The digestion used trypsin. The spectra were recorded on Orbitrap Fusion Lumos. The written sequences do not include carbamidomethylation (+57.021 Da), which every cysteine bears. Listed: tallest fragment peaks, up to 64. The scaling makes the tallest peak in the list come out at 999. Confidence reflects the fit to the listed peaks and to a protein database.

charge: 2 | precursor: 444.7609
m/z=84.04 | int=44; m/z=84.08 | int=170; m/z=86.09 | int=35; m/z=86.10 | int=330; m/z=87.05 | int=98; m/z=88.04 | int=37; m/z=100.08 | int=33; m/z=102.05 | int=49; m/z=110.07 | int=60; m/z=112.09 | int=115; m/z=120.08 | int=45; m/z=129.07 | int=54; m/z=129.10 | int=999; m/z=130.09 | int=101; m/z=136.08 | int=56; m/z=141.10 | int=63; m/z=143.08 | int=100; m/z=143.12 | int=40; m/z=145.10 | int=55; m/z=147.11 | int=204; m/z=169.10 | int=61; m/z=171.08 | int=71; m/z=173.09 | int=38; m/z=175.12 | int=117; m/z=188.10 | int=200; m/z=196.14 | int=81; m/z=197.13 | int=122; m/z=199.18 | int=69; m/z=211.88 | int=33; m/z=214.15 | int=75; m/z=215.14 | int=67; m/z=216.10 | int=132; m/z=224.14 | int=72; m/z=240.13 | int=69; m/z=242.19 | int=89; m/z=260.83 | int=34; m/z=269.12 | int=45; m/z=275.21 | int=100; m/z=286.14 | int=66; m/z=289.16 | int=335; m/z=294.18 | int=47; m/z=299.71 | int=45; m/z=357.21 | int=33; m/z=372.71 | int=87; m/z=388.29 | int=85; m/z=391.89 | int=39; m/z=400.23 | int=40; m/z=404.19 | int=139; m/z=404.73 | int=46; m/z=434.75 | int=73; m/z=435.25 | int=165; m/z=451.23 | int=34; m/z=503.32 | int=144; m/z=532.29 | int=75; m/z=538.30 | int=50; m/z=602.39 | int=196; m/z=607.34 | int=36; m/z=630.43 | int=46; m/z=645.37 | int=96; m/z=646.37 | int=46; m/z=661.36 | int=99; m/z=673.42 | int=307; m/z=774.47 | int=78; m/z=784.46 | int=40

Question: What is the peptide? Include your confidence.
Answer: NTAVDLKK, 99%

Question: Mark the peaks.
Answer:
84.08 → immonium K-NH3
86.10 → immonium L/I
87.05 → a1
88.04 → immonium D
129.10 → y1-H2O
130.09 → y1-NH3
147.11 → y1
188.10 → a2
216.10 → b2
269.12 → b3-H2O
275.21 → y2
286.14 → int(AVD)
357.21 → int(DLK)
388.29 → y3
503.32 → y4
602.39 → y5
673.42 → y6
774.47 → y7

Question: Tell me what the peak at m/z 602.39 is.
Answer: The peak at m/z 602.39 is the ion y5, which here means the last 5 residues (VDLKK), charge 1+.

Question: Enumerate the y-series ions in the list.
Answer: y1, y2, y3, y4, y5, y6 and y7.